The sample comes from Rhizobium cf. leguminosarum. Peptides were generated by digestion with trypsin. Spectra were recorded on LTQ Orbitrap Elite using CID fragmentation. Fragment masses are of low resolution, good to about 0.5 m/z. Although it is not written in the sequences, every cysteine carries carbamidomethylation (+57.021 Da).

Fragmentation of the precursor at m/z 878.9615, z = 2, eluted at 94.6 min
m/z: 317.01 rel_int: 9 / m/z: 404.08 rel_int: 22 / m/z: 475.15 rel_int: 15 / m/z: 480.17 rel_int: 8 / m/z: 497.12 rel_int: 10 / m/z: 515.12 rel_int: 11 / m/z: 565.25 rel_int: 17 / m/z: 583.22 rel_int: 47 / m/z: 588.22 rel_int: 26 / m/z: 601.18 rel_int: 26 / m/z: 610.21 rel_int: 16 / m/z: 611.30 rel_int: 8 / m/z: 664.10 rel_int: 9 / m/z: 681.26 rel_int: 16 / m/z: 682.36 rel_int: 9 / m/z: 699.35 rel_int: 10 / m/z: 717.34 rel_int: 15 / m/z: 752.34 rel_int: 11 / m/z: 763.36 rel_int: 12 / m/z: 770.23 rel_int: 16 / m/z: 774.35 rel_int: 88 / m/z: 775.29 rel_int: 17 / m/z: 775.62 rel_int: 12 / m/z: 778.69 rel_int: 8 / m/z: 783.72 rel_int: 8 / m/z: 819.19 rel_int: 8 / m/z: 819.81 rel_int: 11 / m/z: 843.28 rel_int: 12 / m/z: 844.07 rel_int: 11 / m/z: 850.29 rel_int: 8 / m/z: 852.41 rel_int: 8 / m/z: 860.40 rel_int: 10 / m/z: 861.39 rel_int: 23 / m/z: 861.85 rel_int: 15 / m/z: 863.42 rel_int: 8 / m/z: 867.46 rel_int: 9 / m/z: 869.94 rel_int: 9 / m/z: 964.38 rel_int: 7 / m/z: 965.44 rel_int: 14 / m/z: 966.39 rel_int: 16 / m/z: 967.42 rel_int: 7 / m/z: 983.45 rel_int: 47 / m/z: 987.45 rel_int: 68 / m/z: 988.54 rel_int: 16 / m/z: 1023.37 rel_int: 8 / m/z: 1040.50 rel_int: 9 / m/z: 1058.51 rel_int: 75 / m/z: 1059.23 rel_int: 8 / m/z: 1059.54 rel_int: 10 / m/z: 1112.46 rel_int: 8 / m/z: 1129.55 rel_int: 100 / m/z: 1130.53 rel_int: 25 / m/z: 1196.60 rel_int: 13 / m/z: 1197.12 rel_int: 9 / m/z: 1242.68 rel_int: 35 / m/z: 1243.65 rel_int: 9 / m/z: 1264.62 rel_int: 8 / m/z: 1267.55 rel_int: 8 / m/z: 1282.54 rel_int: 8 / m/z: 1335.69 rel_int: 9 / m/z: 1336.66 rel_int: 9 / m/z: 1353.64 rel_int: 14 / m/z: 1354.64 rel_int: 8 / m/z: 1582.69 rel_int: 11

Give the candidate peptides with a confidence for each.
SIANEIAANVGELASAAR, probability 99%

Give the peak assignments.
317.01 y3, 404.08 y4, 475.15 y5, 588.22 y6, 717.34 y7, 774.35 y8, 987.45 y10, 1058.51 y11, 1129.55 y12, 565.25 y12++, 1242.68 y13, 515.12 b5, 699.35 b7, 770.23 b8, 983.45 b10, 1040.50 b11, 1282.54 b13, 1353.64 b14, 1582.69 b17, 1112.46 y12-NH3, 497.12 b5-H2O, 610.21 b6-H2O, 681.26 b7-H2O, 752.34 b8-H2O, 965.44 b10-H2O, 966.39 b10-NH3, 1023.37 b11-NH3, 1264.62 b13-H2O, 1335.69 b14-H2O, 869.94 parent-H2O++, 775.29 y8 13C, 967.42 b10-NH3 13C, 988.54 y10 13C, 1130.53 y12 13C, 1243.65 y13 13C